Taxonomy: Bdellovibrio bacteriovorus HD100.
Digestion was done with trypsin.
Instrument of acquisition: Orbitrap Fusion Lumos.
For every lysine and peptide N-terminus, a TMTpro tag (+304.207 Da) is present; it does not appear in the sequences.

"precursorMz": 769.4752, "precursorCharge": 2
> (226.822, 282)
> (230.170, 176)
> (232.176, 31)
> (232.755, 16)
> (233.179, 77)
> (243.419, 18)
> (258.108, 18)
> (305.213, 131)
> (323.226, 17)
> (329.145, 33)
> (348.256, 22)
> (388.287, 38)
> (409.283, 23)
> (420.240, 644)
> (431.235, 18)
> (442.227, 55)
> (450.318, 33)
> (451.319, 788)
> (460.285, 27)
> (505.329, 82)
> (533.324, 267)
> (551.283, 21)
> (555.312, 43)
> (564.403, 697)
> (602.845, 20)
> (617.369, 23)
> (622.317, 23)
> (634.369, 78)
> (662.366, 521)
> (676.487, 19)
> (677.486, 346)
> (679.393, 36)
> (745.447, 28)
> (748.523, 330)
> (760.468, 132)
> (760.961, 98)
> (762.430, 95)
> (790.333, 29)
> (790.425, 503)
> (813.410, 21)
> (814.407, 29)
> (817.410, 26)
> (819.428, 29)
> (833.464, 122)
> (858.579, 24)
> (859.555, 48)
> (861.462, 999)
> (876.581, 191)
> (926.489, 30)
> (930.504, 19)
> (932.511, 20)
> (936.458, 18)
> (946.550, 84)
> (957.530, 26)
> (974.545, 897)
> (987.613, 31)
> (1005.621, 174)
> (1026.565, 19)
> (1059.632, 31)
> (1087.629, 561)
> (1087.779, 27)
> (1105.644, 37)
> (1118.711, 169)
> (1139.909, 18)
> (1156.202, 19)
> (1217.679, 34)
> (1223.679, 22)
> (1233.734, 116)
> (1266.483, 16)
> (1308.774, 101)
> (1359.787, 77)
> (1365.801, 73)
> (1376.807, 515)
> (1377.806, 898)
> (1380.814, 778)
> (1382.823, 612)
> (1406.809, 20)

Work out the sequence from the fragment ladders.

The uncharged mass of the precursor at m/z 769.4752 (2+) is 1536.936 Da.

y-ion series, C-terminus onward, starting at 19.018 (water plus a proton):
y1 451.319: +432.301 = K(+304.21)
y2 564.403: +113.084 = L/I
y3 677.486: +113.083 = L/I
y4 748.523: +71.037 = A
y5 876.581: +128.058 = Q
y6 1005.621: +129.040 = E
y7 1118.711: +113.090 = L/I
From the final y ion to the full peptide (MH+): 419.23 = D with the terminal +304.21

b series | from N-terminus | start H+ (1.007):
b1 420.240: +419.233 = D with the terminal +304.21
b2 533.324: +113.084 = L/I
b3 662.366: +129.042 = E
b4 790.425: +128.059 = Q
b5 861.462: +71.037 = A
b6 974.545: +113.083 = L/I
b7 1087.629: +113.084 = L/I
MH+ less water exceeds the last b ion by 432.30, corresponding to K(+304.21)

Peptide: DIEQAIIK | calculated mass: 1536.937 Da. The mass differences alone cannot distinguish L from I.

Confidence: confident
Fragment assignments:
mz,ion
258.11,EQ internal
305.21,cleaved tag
329.15,EQA internal
420.24,b1
442.23,IEQA internal
451.32,y1
505.33,a2
533.32,b2
564.40,y2
634.37,a3
662.37,b3
677.49,y3
748.52,y4
760.47,precursor-H2O²⁺
760.96,precursor-NH3²⁺
762.43,a4
790.43,b4
833.46,a5
859.56,y5-NH3
861.46,b5
876.58,y5
946.55,a6
974.55,b6
987.61,y6-H2O
1005.62,y6
1059.63,a7
1087.63,b7
1118.71,y7